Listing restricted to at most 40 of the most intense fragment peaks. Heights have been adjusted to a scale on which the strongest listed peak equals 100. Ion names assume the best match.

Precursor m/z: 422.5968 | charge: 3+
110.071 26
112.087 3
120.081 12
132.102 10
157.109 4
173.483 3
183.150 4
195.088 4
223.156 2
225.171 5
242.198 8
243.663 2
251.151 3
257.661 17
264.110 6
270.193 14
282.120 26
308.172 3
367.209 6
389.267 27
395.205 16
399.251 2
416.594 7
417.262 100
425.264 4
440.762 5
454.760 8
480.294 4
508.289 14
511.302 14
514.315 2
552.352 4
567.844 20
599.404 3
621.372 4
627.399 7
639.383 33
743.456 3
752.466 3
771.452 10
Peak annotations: [(132.10, "y1 +L"), (552.35, "y5"), (639.38, "y6 +S"), (752.47, "y7 +L"), (425.26, "y8++ +P"), (270.19, "b2 +RL"), (417.26, "b3 +F"), (514.32, "b4 +P"), (257.66, "b4++"), (627.40, "b5 +L"), (771.45, "b7 +SG"), (454.76, "b8++ +H"), (511.30, "b9++ +L"), (567.84, "b10++ +L"), (621.37, "y6-H2O"), (399.25, "b3-H2O"), (242.20, "a2"), (389.27, "a3"), (599.40, "a5"), (743.46, "a7"), (416.59, "p-H2O+++"), (195.09, "internal GH"), (223.16, "internal HL-CO"), (251.15, "internal HL"), (264.11, "internal SGH-H2O"), (282.12, "internal SGH"), (308.17, "internal GHL"), (395.21, "internal LSGH"), (110.07, "H immonium"), (112.09, "R-NH3 immonium"), (120.08, "F immonium")]
Suggested sequence: RLFPLSGHLLL [secure, 99%]
PTMs: none
Precursor error: +2.4 ppm
Cleavages seen: 9 of 10
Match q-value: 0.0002
From protein: Pre-mRNA-processing factor 17 (CDC40, O60508)
Organism: Homo sapiens

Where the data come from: Sample species: Homo sapiens. Sample conditions: run type: fraction series; strain: SK-N-MC expressing HLA-A*02:01; material: cells; health: Ewing sarcoma; treatment: interferon gamma; dose: 100 IU/mL; time: 24 h; extract: HLA class I peptides (bb7.2 immunoprecipitation); fraction: 3. The spectra come from peptides that were not subjected to protease digestion. Data were collected with HCD fragmentation on Orbitrap Fusion.